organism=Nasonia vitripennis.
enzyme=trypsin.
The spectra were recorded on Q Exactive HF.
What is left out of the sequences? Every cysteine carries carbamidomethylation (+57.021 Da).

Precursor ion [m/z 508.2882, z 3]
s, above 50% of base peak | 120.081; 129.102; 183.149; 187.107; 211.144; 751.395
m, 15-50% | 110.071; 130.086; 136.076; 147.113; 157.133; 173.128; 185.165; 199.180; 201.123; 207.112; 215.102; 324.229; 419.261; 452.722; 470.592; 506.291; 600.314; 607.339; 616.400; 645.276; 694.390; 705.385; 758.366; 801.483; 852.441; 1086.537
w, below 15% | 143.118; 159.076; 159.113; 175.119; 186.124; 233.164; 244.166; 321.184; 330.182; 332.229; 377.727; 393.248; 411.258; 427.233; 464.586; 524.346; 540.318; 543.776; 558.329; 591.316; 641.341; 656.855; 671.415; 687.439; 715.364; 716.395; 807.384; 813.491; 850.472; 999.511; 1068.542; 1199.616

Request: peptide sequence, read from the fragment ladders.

The neutral mass of the precursor (m/z 508.2882, 3+) is 1521.843 Da.

y ladder, read from the C-terminal end, beginning with water plus a proton (19.018):
y1 147.113: +128.095 = K
y3 332.229: +185.116 = a gap that fits G + K (order open)
y4 419.261: +87.032 = S
y5 506.291: +87.030 = S
y6 607.339: +101.048 = T
y8 751.395: +144.056 = a gap that fits G + S (order open)
y9 852.441: +101.046 = T
y10 999.511: +147.070 = F
y11 1086.537: +87.026 = S
y12 1199.616: +113.079 = L/I
Final y -> MH+: 323.23 = an unresolved gap

The b-ion series, read from the N-terminus, with a start of 1.007 (one proton):
b2 211.144: +210.137 = a gap that fits L/I + P (order open)
b3 324.229: +113.085 = L/I
b5 524.346: +200.117 = a gap that fits L/I + S, or T + V (order open)
b6 671.415: +147.069 = F

That gives (210.137 Da)LLSFT(144.056 Da)TSS(185.116 Da)K; these steps do not settle the rest. I and L are not distinguished.

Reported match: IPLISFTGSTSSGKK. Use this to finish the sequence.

- IP: calculated 210.137, observed 210.137
- GS: calculated 144.053, observed 144.056
- GK: calculated 185.116, observed 185.116
Whole peptide: calculated 1521.840 Da, measured 1521.843.

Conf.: 99%
Fragment annotation: 147.113 = y1 | 332.229 = y3 | 419.261 = y4 | 506.291 = y5 | 607.339 = y6 | 751.395 = y8 | 852.441 = y9 | 999.511 = y10 | 1086.537 = y11 | 543.776 = y11^2 | 1199.616 = y12 | 600.314 = y12^2 | 656.855 = y13^2 | 705.385 = y14^2 | 470.592 = y14^3 | 211.144 = b2 | 324.229 = b3 | 524.346 = b5 | 671.415 = b6 | 129.102 = y1-H2O | 130.086 = y1-NH3 | 1068.542 = y11-H2O | 591.316 = y12-H2O^2 | 183.149 = a2 | 159.076 = internal TG | 173.128 = internal IS-CO | 186.124 = internal GK | 201.123 = internal IS | 411.258 = internal PLIS | 558.329 = internal PLISF | 120.081 = F immonium